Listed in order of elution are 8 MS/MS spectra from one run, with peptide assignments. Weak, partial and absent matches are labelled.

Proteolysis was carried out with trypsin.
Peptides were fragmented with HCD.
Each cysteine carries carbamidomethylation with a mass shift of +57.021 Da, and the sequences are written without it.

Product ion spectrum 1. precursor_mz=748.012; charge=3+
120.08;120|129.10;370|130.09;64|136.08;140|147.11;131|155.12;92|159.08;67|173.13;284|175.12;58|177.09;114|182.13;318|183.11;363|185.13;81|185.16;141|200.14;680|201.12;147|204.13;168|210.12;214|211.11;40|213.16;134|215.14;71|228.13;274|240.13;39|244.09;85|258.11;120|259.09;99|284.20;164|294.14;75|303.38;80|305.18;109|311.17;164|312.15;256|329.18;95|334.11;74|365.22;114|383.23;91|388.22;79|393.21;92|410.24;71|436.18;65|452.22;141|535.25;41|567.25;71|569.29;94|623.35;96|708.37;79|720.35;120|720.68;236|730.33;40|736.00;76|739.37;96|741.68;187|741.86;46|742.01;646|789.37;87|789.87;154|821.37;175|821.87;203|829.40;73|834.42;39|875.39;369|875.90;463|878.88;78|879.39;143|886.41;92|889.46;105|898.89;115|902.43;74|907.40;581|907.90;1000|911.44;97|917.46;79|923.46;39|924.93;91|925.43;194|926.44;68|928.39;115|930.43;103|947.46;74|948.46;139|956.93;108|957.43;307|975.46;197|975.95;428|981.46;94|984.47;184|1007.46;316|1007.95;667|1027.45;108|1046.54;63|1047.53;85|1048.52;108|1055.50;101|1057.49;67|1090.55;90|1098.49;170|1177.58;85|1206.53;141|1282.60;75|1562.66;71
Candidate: QVTVGDCN(+0.98)TERPGFLDM(+15.99)TGK
Assignment confidence: moderate
Close rivals: QVTVGDCNTERPGFLDM(+15.99)TGK selected as M+1 (very low)
Peak assignments (top candidate):
imm F 120.08
y1-H2O 129.10
y1-NH3 130.09
y1 147.11
a2 200.14
y2 204.13
b2-H2O 210.12
b2-NH3 211.11
b2 228.13
y3 305.18
b3-H2O 311.17
b3-NH3 312.15
b3 329.18
y4-CH4SO 388.22
b4-H2O 410.24
y4 452.22
y5 567.25
y10^2 569.29
y13^2 741.86
prec-H2O^3 742.01
y14-CH4SO^2 789.87
y14^2 821.87
b15-H2O^2 829.40
y15^2 879.39
y16-H2O^2 898.89
y16^2 907.90
y17-CH4SO^2 925.43
y17^2 957.43
y18-CH4SO^2 975.95
y9 981.46
y18^2 1007.95
y19^2 1057.49

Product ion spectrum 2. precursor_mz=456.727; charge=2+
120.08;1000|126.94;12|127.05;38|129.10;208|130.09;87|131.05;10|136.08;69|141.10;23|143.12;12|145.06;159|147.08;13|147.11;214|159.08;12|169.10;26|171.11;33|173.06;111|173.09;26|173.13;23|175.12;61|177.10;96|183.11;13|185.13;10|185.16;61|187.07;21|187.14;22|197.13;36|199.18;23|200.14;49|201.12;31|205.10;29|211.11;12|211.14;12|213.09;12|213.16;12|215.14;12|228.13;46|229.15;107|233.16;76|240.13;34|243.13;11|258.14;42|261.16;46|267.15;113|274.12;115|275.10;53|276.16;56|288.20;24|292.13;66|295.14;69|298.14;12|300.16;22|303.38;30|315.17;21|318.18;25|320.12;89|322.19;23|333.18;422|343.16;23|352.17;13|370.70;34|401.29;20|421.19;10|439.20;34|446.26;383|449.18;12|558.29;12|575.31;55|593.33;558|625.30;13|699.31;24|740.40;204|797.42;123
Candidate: N(+0.98)GFFIGEK
Assignment confidence: very high
Modifications: deamidation on N1; Calculated mass: 911.4389 Da
Peak assignments:
imm F 120.08
y1-H2O 129.10
y1-NH3 130.09
internal-IG-CO 143.12
a2 145.06
y1 147.11
internal-GE-CO 159.08
internal-IG 171.11
b2 173.06
internal-GF-CO 177.10
internal-GE 187.07
internal-GF 205.10
internal-FI-CO 233.16
y2-H2O 258.14
internal-FI 261.16
internal-FF-CO 267.15
y2 276.16
a3 292.13
internal-FF 295.14
internal-IGE 300.16
y3-H2O 315.17
internal-FIG 318.18
b3 320.12
y3 333.18
internal-GFF 352.17
y6^2 370.70
y4 446.26
b4-H2O 449.18
y5 593.33
y6 740.40
y7 797.42

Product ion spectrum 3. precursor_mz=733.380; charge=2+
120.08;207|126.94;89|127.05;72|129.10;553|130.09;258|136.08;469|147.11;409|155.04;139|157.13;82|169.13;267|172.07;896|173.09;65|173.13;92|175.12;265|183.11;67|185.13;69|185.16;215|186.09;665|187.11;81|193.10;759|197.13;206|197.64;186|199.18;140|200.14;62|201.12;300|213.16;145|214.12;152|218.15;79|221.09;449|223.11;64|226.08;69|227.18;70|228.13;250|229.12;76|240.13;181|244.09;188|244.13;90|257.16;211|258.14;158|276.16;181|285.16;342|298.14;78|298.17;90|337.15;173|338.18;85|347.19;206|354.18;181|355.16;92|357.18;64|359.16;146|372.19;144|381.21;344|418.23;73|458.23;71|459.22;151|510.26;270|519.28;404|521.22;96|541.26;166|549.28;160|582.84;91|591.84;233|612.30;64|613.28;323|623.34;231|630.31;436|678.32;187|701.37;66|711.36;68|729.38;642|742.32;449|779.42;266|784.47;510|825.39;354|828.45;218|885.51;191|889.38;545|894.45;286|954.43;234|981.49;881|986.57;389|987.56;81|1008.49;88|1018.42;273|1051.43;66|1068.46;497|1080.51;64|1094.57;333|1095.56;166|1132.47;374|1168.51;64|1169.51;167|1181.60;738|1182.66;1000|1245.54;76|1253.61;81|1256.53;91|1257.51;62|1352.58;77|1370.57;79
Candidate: GNISLSDGVIEYAK
Assignment confidence: very high
Modifications: none; Calculated mass: 1464.7460 Da
Peak assignments:
y1-H2O 129.10
y1-NH3 130.09
imm Y 136.08
y1 147.11
b2-NH3 155.04
b2 172.07
y2-H2O 200.14
y2-NH3 201.12
y2 218.15
a3 257.16
b3 285.16
b4-H2O 354.18
b4-NH3 355.16
internal-SDGV 359.16
b4 372.19
y3 381.21
y4 510.26
y5 623.34
y7 779.42
y8 894.45
y9 981.49
y10 1094.57
y11 1181.60

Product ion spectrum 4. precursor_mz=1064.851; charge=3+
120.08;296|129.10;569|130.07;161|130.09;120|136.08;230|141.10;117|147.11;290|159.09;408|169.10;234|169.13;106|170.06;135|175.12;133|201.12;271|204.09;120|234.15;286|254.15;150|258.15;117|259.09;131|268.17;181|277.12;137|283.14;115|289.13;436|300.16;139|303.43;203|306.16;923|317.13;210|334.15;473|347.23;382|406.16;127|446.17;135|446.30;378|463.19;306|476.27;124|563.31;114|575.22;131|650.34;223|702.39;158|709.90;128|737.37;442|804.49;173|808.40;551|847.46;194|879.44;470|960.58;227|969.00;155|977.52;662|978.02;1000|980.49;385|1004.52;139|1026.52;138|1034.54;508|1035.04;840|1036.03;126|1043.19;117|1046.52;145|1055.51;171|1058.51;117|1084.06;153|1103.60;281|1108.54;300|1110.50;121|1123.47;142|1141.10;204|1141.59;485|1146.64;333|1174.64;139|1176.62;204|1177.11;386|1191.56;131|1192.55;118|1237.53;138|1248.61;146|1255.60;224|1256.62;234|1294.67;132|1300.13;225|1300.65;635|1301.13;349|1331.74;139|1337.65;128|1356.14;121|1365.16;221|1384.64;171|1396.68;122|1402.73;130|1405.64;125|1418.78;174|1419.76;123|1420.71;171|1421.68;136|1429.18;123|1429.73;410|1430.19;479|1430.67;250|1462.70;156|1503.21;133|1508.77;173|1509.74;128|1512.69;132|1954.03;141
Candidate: WFEESCANVNPYFQSGKGEGVSSAIVLSK selected as M+2
Assignment confidence: high
Close rivals: WFEESCAN(+0.98)VNPYFQSGKGEGVSSAIVLSK selected as M+1 (very low)
Modifications: only the fixed ones; Calculated mass: 3189.5077 Da
Peak assignments (top candidate):
imm F 120.08
y1-H2O 129.10
y1-NH3 130.09
imm Y 136.08
y1 147.11
imm W 159.09
y2 234.15
a2 306.16
b2 334.15
y3 347.23
internal-FEE 406.16
y4 446.30
b3 463.19
y15^2 709.90
y8 804.49
y17^2 847.46
y10 960.58
y19-NH3^2 969.00
y19^2 977.52
y19^2 iso1 978.02
y20^2 1034.54
y20^2 iso1 1035.04
prec-NH3^3 1058.51
y21^2 1084.06
b9 1123.47
y22^2 1141.10
y22^2 iso1 1141.59
y12 1146.64
y23^2 1176.62
b22^2 1237.53
y24^2 1256.62
y25^2 1300.13
y25^2 iso1 1300.65
y14 1331.74
y26-NH3^2 1356.14
y15 1418.78
y27^2 1429.18
y19 1954.03

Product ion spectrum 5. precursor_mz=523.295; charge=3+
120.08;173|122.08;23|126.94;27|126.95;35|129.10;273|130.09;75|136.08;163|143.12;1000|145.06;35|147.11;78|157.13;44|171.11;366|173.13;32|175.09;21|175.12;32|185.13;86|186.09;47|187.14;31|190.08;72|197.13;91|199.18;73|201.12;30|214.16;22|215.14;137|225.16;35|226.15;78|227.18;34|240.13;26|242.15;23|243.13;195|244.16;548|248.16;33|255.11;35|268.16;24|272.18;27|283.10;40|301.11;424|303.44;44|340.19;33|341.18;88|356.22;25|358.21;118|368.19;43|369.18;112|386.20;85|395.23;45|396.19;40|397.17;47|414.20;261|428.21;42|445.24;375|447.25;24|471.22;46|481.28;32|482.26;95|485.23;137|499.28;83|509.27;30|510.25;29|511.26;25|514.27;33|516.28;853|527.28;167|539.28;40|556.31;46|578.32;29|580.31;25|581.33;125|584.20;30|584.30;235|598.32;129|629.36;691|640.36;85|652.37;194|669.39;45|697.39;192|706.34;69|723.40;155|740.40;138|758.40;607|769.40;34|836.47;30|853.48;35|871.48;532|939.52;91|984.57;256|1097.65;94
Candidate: AVN(+0.98)GQLLLELASNPK
Assignment confidence: high
Modifications: deamidation on N3; Calculated mass: 1566.8617 Da
Peak assignments:
y1-H2O 129.10
y1-NH3 130.09
a2 143.12
y1 147.11
internal-LA-CO 157.13
b2 171.11
internal-LA 185.13
internal-GQ 186.09
internal-LL-CO 199.18
internal-LE-CO 215.14
y2-H2O 226.15
internal-LL 227.18
internal-LE 243.13
y2 244.16
internal-N(+0.98)GQ 301.11
y3-NH3 341.18
internal-LLE 356.22
y3 358.21
internal-LASN 386.20
internal-N(+0.98)GQL 414.20
y4-NH3 428.21
y4 445.24
b5 471.22
y5 516.28
a6 556.31
b6 584.30
y6 629.36
a7 669.39
b7 697.39
y7-H2O 740.40
y7 758.40
y8-H2O 853.48
y8 871.48
b9 939.52
y9 984.57
y10 1097.65

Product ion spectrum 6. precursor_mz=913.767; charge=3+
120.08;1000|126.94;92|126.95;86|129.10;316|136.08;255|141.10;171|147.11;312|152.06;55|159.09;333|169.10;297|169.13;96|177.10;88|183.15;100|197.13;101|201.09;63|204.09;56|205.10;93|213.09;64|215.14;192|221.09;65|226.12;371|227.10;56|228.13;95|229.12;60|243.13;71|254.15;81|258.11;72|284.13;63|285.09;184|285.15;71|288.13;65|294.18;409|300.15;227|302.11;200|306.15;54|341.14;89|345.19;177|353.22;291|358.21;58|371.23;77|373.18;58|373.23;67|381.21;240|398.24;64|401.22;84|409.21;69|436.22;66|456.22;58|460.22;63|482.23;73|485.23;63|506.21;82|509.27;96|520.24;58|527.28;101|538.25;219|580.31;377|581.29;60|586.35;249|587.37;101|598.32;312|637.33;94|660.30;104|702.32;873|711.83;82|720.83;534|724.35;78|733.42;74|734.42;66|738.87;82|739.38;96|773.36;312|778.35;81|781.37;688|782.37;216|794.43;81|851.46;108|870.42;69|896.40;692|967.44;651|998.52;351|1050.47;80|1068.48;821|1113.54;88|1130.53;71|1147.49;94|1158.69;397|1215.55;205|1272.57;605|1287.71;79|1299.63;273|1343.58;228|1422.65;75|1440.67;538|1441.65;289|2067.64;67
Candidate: ELGVQAPVGFWDPAGFTADGSVEDFK
Assignment confidence: very high
Modifications: none; Calculated mass: 2738.2864 Da
Peak assignments:
imm F 120.08
y1-H2O 129.10
internal-AP-CO 141.10
y1 147.11
imm W 159.09
internal-AP 169.10
internal-PV-CO 169.13
internal-GF-CO 177.10
internal-PV 197.13
internal-GF 205.10
internal-DP 213.09
a2 215.14
internal-PAG 226.12
internal-VQ 228.13
internal-VE 229.12
b2 243.13
internal-PVG 254.15
internal-DPA 284.13
internal-GVQ 285.15
y2 294.18
b3 300.15
internal-WD 302.11
internal-DPAG 341.14
b4-H2O 381.21
internal-LGVQ 398.24
internal-PVGF 401.22
y3 409.21
internal-GFWD 506.21
b5-H2O 509.27
y4-H2O 520.24
b5 527.28
y4 538.25
b6-H2O 580.31
b6-NH3 581.29
b6 598.32
y5 637.33
internal-PVGFWD 702.32
y14-H2O^2 711.83
y14^2 720.83
y6 724.35
y15^2 778.35
y7 781.37
b8 794.43
b9 851.46
y8 896.40
y9 967.44
b10 998.52
y10-H2O 1050.47
y10 1068.48
y11 1215.55
y12 1272.57
b12 1299.63
y14-H2O 1422.65
y14 1440.67

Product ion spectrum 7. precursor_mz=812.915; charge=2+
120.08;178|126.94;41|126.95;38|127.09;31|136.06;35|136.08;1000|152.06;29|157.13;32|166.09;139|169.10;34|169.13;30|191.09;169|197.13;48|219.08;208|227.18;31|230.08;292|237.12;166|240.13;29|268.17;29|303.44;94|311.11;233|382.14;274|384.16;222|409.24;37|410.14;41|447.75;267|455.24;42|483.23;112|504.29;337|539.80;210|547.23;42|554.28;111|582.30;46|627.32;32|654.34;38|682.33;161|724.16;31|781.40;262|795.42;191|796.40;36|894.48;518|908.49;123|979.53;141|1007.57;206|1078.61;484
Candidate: VPAAGWAQILAYM(+15.99)AF
Assignment confidence: very high
Modifications: oxidation on M13; Calculated mass: 1623.8119 Da
Peak assignments:
imm F 120.08
imm Y 136.08
y1 166.09
internal-PA 169.10
a2 169.13
internal-M(+15.99)A-CO 191.09
b2 197.13
internal-M(+15.99)A 219.08
internal-IL 227.18
y2 237.12
internal-PAA 240.13
b3 268.17
internal-YM(+15.99) 311.11
internal-AYM(+15.99) 382.14
y3 384.16
internal-PAAGW 483.23
y4 547.23
b6 582.30
b8 781.40
b9 894.48
y8-CH4SO 908.49
y9-CH4SO 979.53
b10 1007.57
b11 1078.61

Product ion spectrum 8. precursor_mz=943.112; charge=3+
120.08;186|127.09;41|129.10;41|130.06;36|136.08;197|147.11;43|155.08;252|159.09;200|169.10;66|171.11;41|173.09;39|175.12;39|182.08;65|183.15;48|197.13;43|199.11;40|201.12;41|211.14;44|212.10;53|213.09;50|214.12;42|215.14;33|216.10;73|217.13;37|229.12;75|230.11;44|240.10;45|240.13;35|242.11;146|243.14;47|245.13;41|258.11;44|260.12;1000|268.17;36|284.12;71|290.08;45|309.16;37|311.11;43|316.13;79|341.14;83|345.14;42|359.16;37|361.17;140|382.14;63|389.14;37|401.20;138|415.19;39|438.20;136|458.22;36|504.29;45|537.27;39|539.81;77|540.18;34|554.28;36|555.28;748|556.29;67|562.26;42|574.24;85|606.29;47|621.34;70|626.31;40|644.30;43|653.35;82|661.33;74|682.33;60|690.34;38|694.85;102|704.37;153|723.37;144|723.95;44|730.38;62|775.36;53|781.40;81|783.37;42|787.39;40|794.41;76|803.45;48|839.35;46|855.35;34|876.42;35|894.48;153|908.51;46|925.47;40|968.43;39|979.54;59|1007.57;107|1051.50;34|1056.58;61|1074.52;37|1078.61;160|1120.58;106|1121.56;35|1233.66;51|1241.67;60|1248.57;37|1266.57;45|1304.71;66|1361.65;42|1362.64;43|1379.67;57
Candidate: VPAAGWAQILAYM(+15.99)AFCEVSQEQTPGS
Assignment confidence: high
Modifications: oxidation on M13; Calculated mass: 2826.2993 Da
Peak assignments:
imm F 120.08
imm Y 136.08
imm W 159.09
b2 197.13
internal-PAA 240.13
y3-H2O 242.11
y3 260.12
b3 268.17
y4 361.17
internal-AYM(+15.99) 382.14
b7 653.35
b8 781.40
b9 894.48
b10 1007.57
b11 1078.61
b12 1241.67